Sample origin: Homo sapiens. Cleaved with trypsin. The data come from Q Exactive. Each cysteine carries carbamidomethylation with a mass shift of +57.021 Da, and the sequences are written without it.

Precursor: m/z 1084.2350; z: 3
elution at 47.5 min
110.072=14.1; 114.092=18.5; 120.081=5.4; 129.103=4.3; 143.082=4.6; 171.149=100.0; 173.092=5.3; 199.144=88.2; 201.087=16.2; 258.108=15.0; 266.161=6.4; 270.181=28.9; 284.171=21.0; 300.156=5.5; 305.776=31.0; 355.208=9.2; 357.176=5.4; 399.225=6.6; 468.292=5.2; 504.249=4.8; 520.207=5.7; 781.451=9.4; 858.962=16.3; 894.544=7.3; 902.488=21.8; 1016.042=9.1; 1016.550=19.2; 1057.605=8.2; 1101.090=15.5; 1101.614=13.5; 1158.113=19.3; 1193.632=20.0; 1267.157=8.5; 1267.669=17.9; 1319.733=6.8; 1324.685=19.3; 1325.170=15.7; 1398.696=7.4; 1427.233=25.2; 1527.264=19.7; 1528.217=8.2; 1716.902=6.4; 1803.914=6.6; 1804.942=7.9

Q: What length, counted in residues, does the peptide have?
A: Number of residues: 30.

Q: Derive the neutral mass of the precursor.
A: First m/z − 1.00728, then × 3: 3249.683 Da.

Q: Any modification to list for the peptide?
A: No, none to report.

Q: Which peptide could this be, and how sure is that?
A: VVAEGFDFANGINISPDGKYVYIAELLAHK
Conf.: 99%

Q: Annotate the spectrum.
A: imm(H) at 110.072 | imm(F) at 120.081 | y1-H2O at 129.103 | a2 at 171.149 | AE-CO internal at 173.092 | b2 at 199.144 | AE internal at 201.087 | AEG internal at 258.108 | y2-H2O at 266.161 | b3 at 270.181 | y2 at 284.171 | VAE internal at 300.156 | y3 at 355.208 | VAEG internal at 357.176 | b4 at 399.225 | y4 at 468.292 | y7 at 781.451 | y15^2 at 858.962 | y8 at 894.544 | y16^2 at 902.488 | y18^2 at 1016.042 | y18^2 iso1 at 1016.550 | y9 at 1057.605 | y20^2 at 1101.090 | y21^2 at 1158.113 | y22^2 at 1193.632 | y23^2 at 1267.157 | y23^2 iso1 at 1267.669 | y11 at 1319.733 | y24^2 at 1324.685 | y15 at 1716.902

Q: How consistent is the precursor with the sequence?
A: Error +3.7 ppm vs. calculated m/z 1084.2309.